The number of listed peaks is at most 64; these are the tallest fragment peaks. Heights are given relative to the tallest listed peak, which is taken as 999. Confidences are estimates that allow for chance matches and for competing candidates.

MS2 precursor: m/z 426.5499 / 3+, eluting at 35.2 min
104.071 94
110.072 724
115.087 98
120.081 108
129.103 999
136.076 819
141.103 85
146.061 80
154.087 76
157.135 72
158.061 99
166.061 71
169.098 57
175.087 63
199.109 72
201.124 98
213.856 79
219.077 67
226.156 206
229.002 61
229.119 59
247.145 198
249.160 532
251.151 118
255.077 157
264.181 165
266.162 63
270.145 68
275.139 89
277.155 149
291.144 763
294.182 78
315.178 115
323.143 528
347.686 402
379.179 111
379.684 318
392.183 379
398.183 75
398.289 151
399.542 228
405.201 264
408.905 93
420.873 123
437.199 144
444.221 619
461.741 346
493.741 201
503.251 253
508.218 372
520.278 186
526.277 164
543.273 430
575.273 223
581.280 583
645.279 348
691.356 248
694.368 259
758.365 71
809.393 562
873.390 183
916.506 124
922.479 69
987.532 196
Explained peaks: 379.179 (y(3) +RM(ox)G), 508.218 (y(4) +E), 645.279 (y(5) +H), 323.143 (y(5)^2), 758.365 (y(6) +I), 379.684 (y(6)^2), 873.390 (y(7) +D), 437.199 (y(7)^2), 493.741 (y(8)^2 +L), 575.273 (y(9)^2 +Y), 520.278 (b(4)), 315.178 (y(3)-CH4SO), 444.221 (y(4)-CH4SO), 581.280 (y(5)-CH4SO), 291.144 (y(5)-CH4SO^2), 694.368 (y(6)-CH4SO), 347.686 (y(6)-CH4SO^2), 809.393 (y(7)-CH4SO), 405.201 (y(7)-CH4SO^2), 922.479 (y(8)-CH4SO), 461.741 (y(8)-CH4SO^2), 543.273 (y(9)-CH4SO^2), 275.139 (b(2)-NH3), 503.251 (b(4)-NH3), 420.873 (p-NH3^3), 392.183 (int. YLD), 110.072 (imm. H), 136.076 (imm. Y)
Possible peptides:
* KYLDIHERM(ox)G (confidence 0.99)
Chemical formula: C55H88N16O17S | Mass error: +3.5 ppm | Share of listed intensity explained: 64% | Bonds covered: 7 of 9 | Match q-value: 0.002 | Protein match: Mitochondrial import inner membrane translocase subunit Tim10 (TIMM10, P62072) | Neutral mass: 1276.628 Da | Order not fixed by the main ion series: R8-G10

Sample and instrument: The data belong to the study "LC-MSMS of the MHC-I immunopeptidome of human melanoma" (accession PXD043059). The origin of the sample is Homo sapiens. Sample details: extract: MHC class I immunoprecipitated peptides. Data were acquired on peptides that had not been treated with a protease. The experiment used orbitrap as its mass spectrometer.